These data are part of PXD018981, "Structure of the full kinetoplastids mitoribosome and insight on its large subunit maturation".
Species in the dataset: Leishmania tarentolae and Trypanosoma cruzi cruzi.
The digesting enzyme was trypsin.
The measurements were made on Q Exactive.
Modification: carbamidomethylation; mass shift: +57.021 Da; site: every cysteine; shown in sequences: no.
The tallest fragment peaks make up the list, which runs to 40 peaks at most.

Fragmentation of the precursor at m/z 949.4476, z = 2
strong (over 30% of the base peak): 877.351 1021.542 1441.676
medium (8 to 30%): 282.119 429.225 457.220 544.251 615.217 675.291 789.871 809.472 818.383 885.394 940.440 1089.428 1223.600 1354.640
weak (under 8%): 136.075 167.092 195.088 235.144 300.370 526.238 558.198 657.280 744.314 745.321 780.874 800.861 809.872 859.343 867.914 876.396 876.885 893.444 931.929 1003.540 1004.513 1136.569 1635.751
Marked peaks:
y8	1021.542
y9 +D	1136.569
y10 +S	1223.600
y11 +M	1354.640
y12 +S	1441.676
y13 2+ +H	789.871
y14 +G	1635.751
y14 2+	818.383
y15 2+ +V	867.914
b4	457.220
b5 +S	544.251
b6 +M	675.291
b8 +SD	877.351
b10 +PD	1089.428
b15 2+	876.396
y8-H2O	1003.540
y8-NH3	1004.513
y14-NH3 2+	809.872
b5-H2O	526.238
b6-H2O	657.280
b7-H2O	744.314
b8-H2O	859.343
a2	235.144
a4	429.225
prec-H2O 2+	940.440
GH-CO internal	167.092
GH internal	195.088
GHS internal	282.119
imm Y	136.075
Best candidate: YVGHSMSDPDSQYRKK
Posterior probability: 99%
Mods: none | Elemental formula: C81H124N24O27S | Theoretical neutral mass: 1896.8788 Da | Error: +0.9 ppm | Explained intensity: 83% | Backbone bonds with an ion: 10 of 15 | Residues whose order the peaks leave open: P9-D10, S11-K15